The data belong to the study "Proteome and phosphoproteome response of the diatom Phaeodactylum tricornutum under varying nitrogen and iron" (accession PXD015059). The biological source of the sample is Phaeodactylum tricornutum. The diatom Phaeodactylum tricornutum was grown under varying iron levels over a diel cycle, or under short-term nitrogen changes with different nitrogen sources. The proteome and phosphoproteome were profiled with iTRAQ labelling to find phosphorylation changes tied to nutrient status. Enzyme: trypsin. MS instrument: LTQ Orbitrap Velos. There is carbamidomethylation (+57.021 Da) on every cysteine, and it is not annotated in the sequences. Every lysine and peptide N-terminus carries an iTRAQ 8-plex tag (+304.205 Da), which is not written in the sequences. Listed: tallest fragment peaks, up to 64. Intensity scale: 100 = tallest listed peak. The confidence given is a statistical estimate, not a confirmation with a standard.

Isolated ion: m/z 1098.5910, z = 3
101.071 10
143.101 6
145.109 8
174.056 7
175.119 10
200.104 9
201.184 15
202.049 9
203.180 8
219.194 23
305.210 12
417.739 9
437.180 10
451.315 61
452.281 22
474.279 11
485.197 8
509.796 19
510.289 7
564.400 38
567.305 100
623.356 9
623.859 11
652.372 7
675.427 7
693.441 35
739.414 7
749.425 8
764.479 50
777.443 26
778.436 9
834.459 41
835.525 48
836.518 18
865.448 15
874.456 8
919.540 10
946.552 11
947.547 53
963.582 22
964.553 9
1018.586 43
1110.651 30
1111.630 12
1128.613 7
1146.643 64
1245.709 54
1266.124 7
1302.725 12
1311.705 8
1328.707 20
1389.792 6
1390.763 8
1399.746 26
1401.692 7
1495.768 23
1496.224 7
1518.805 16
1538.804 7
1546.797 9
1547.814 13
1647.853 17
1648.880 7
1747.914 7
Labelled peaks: imm(Q) (101.071); internal-AQ (200.104); whole tag (305.210); internal-FAW(diox) (437.180); y1 (451.315); b1 (452.281); y2 (564.400); b2 (567.305); y3-H2O (675.427); y3 (693.441); y4 (764.479); b4 (777.443); b5 (834.459); y5 (835.525); y6-NH3 (946.552); b6 (947.547); y6 (963.582); b7 (1018.586); y7 (1110.651); b8 (1146.643); b9 (1245.709); b10 (1302.725); y8 (1328.707); y9 (1399.746); b12 (1518.805); y10 (1546.797); y11 (1647.853); b14 (1747.914)
Top candidate: FDPLGLAQVGSEQTFAW(diox)FQAAELK
Confidence in the match: strong, 90%
Other candidates: none found
Modifications: dioxidation on W17; Chemical formula: C138[13C]14H229N35[15N]2O44; Mass error: +8.6 ppm; Share of listed intensity explained: 70%; Bond coverage: 21 of 23; Source protein: Uncharacterized protein (PTTT1_LOCUS52891, A0A8J9XAA0); Species: Phaeodactylum tricornutum; Observed mass: 3292.751 Da; Residues the ladder does not order: P3-L4, S11-E12